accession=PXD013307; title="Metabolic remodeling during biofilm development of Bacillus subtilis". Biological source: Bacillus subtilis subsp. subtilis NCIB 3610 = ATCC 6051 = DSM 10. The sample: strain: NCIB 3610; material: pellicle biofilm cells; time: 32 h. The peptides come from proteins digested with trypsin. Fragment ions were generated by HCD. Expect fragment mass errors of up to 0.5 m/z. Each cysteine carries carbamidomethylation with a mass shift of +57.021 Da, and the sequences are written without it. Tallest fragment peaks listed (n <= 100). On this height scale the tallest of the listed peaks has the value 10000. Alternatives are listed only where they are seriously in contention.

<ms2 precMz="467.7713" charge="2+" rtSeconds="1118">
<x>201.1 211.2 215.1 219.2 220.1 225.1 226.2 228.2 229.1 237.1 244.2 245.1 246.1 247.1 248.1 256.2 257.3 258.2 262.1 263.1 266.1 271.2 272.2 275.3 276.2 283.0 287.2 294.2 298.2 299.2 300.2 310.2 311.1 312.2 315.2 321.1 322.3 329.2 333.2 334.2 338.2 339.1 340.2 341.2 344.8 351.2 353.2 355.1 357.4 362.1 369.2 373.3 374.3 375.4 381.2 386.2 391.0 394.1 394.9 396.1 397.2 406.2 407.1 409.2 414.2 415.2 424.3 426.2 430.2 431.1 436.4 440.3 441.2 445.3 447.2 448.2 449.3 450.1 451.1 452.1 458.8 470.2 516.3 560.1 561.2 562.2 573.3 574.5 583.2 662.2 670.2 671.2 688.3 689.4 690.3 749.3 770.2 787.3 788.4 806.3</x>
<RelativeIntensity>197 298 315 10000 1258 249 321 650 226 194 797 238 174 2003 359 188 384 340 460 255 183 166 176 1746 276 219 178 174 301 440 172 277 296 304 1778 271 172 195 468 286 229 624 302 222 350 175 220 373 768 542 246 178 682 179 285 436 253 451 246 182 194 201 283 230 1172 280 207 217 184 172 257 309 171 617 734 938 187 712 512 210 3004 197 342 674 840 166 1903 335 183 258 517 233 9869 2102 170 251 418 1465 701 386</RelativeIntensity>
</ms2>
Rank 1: FVDGAAVKK
Confidence in the match: very high, 99%
PTMs: none | Formula: C43H71N11O12 | Error: -0.3 ppm | Explained intensity: 54% | Protein match: L-threonine dehydratase biosynthetic IlvA (ilvA, P37946) | Residues: 240-248 | Organism: Bacillus subtilis | Observed mass: 933.528 Da
Labelled peaks: 275.3 y(2), 374.3 y(3), 445.3 y(4), 516.3 y(5), 573.3 y(6), 688.3 y(7), 787.3 y(8), 247.1 b(2), 362.1 b(3), 561.2 b(6), 219.2 a(2), 458.8 p-H2O++, 375.4 y(3) M+1, 562.2 b(6) M+1, 574.5 y(6) M+1, 689.4 y(7) M+1